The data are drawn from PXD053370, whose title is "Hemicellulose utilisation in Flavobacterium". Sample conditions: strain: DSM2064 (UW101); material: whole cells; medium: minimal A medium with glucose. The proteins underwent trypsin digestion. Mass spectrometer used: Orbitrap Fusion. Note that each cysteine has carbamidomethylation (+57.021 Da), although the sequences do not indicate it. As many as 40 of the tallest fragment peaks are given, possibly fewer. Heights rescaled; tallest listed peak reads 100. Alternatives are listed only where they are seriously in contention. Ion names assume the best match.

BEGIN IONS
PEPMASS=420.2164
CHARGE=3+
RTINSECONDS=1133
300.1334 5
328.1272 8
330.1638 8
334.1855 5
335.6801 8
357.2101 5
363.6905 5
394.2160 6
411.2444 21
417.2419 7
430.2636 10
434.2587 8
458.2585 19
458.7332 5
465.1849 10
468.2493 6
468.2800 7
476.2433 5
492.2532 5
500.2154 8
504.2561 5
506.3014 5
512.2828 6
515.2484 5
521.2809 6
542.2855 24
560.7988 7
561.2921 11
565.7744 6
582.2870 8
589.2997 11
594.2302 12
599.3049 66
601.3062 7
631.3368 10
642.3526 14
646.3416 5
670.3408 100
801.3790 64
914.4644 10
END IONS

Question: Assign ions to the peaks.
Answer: 330.16 is TDL internal | 394.22 is y3-NH3 | 411.24 is y3 | 430.26 is a4 | 458.26 is b4 | 515.25 is y9^2 | 542.29 is y4 | 565.77 is y10^2 | 589.30 is b5 | 599.30 is y5 | 670.34 is y6 | 801.38 is y7 | 914.46 is y8

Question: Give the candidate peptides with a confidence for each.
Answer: KTDLMAGMHVR
How sure: 0.99

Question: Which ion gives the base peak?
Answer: Peak m/z 670.3408 -> y6: the last 6 residues (AGMHVR), charge 1+.

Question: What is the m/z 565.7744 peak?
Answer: At m/z 565.7744: y10^2, corresponding to the last 10 residues (TDLMAGMHVR), charge 2+.

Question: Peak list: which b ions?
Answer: b4 and b5.

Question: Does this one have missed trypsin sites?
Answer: Yes: after K1 (1 in all).